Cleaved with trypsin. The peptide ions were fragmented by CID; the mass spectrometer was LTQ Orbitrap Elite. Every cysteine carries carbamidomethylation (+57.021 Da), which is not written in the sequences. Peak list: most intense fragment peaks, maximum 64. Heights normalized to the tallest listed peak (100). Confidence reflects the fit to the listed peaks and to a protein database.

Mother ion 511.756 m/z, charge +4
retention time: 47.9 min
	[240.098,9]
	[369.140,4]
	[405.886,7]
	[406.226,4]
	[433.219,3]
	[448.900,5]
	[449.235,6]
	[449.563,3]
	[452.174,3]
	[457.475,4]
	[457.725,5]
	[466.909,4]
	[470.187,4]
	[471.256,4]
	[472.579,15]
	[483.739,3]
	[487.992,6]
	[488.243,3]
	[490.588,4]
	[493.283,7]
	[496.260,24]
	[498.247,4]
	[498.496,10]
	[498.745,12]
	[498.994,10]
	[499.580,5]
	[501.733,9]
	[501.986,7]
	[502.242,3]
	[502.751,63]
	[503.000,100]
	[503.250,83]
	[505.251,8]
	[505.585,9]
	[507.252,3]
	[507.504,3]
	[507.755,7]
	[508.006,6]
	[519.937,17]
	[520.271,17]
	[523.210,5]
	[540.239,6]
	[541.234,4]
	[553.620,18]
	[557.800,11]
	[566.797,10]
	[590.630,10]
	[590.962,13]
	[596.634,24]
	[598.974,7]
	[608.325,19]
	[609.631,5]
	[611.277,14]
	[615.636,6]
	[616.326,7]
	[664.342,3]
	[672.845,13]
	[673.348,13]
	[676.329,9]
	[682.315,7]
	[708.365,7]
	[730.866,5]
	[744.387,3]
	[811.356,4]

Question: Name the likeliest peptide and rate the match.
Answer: QQETAAAETETRTHTLTR
Estimated confidence: 99%

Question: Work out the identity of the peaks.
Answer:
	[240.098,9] [b2-NH3]
	[369.140,4] [b3-NH3]
	[405.886,7] [y10+++]
	[406.226,4] [?]
	[433.219,3] [?]
	[448.900,5] [y11+++]
	[449.235,6] [y11+++ M+1]
	[449.563,3] [?]
	[452.174,3] [?]
	[457.475,4] [?]
	[457.725,5] [?]
	[466.909,4] [?]
	[470.187,4] [b4-NH3]
	[471.256,4] [?]
	[472.579,15] [y12+++]
	[483.739,3] [?]
	[487.992,6] [?]
	[488.243,3] [TETR internal]
	[490.588,4] [?]
	[493.283,7] [y8++]
	[496.260,24] [y13+++]
	[498.247,4] [?]
	[498.496,10] [?]
	[498.745,12] [?]
	[498.994,10] [?]
	[499.580,5] [?]
	[501.733,9] [?]
	[501.986,7] [?]
	[502.242,3] [?]
	[502.751,63] [?]
	[503.000,100] [?]
	[503.250,83] [?]
	[505.251,8] [?]
	[505.585,9] [?]
	[507.252,3] [p-H2O++++]
	[507.504,3] [p-NH3++++]
	[507.755,7] [?]
	[508.006,6] [?]
	[519.937,17] [y14+++]
	[520.271,17] [y14+++ M+1]
	[523.210,5] [?]
	[540.239,6] [b5-H2O]
	[541.234,4] [?]
	[553.620,18] [y15+++]
	[557.800,11] [y9++]
	[566.797,10] [?]
	[590.630,10] [?]
	[590.962,13] [?]
	[596.634,24] [y16+++]
	[598.974,7] [?]
	[608.325,19] [y10++]
	[609.631,5] [?]
	[611.277,14] [b6-H2O]
	[615.636,6] [?]
	[616.326,7] [?]
	[664.342,3] [?]
	[672.845,13] [y11++]
	[673.348,13] [y11++ M+1]
	[676.329,9] [?]
	[682.315,7] [b7-H2O]
	[708.365,7] [y12++]
	[730.866,5] [?]
	[744.387,3] [?]
	[811.356,4] [b8-H2O]

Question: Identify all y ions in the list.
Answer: y8, y9, y10, y11, y12, y13, y14, y15 and y16.

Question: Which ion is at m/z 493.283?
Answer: m/z 493.283 is assigned as y8++, that is, the last 8 residues (TRTHTLTR), charge 2+.

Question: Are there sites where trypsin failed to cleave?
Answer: The peptide has 1, after R12.

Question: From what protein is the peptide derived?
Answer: Neurosecretory protein VGF (Vgf, Q0VGU4), residues 180 to 197.